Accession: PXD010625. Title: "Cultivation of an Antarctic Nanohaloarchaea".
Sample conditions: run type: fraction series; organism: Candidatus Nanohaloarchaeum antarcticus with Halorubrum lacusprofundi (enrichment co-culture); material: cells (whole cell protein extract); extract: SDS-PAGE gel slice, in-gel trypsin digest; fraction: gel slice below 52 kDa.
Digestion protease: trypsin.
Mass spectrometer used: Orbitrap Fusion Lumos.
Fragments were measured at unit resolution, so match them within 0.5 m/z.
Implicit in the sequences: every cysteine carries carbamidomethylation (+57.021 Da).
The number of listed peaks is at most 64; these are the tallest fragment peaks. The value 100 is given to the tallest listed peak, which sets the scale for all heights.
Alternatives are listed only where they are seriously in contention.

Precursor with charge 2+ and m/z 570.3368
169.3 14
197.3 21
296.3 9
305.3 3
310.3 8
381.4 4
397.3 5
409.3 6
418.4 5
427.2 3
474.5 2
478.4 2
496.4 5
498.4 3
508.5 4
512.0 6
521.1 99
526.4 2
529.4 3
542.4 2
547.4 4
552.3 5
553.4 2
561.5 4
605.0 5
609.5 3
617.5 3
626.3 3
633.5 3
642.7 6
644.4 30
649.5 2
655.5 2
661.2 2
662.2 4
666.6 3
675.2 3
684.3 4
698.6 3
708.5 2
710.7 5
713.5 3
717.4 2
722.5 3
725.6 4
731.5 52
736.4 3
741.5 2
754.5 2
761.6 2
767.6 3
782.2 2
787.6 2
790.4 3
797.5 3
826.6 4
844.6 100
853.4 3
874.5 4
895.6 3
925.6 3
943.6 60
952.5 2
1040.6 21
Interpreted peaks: 305.3 = y(3) +SAK; 418.4 = y(4) +L; 547.4 = y(5) +E; 644.4 = y(6) +P; 731.5 = y(7) +S; 844.6 = y(8) +L; 943.6 = y(9) +V; 1040.6 = y(10) +P; 521.1 = y(10)²⁺; 197.3 = b(2) +VP; 296.3 = b(3) +V; 409.3 = b(4) +L; 496.4 = b(5) +S; 722.5 = b(7) +PE; 529.4 = y(5)-H2O; 626.3 = y(6)-H2O; 713.5 = y(7)-H2O; 826.6 = y(8)-H2O; 925.6 = y(9)-H2O; 478.4 = b(5)-H2O; 169.3 = a(2); 381.4 = a(4)
Top hit: VPVLSPELSAK
How sure: 0.99
Modifications: none | Molecular formula: C52H90N12O16 | Matched intensity: 77% | Bonds covered: 8 of 10 | Stretches of unproven order: S9-K11